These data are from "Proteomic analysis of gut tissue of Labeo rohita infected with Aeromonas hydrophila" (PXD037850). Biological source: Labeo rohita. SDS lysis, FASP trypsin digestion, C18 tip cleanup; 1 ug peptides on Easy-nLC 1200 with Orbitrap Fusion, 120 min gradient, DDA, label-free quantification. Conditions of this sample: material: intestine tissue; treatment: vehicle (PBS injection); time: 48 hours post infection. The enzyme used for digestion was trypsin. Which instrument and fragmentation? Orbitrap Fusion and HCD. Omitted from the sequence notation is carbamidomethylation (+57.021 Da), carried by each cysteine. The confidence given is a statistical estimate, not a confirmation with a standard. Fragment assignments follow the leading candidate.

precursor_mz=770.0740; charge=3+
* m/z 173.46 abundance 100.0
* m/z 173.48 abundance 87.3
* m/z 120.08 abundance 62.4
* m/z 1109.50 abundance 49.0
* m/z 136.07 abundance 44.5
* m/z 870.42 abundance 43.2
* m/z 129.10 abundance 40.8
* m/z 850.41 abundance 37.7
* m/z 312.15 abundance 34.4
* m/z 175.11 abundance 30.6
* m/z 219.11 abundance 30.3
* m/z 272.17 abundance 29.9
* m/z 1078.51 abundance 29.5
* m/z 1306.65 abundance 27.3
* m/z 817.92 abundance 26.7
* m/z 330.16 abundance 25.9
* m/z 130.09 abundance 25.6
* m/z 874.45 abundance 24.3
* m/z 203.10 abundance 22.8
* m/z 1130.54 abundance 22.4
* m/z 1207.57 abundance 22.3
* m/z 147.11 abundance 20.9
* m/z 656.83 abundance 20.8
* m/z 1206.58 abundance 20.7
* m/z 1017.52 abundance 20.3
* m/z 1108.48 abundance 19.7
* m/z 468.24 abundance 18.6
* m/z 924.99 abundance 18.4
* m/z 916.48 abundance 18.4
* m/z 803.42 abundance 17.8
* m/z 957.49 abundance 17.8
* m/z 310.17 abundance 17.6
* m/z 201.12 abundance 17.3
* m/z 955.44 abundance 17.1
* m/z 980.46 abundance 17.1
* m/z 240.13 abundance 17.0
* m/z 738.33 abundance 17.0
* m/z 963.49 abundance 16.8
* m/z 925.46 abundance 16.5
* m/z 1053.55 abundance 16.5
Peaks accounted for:
147.11: y(1)
310.17: y(2)
1306.65: y(12)
817.92: y(15)++
874.45: y(16)++
924.99: y(17)++
1053.55: y(20)++
203.10: b(2)
129.10: y(1)-H2O
130.09: y(1)-NH3
916.48: y(17)-NH3++
175.11: a(2)
136.07: immonium Y
Candidates, best first:
1) TTGSLTITNISTEHTGLTGLYK (confidence 0.90)
PTMs: none | Mass error: +1.9 ppm | Bonds covered: 7 of 21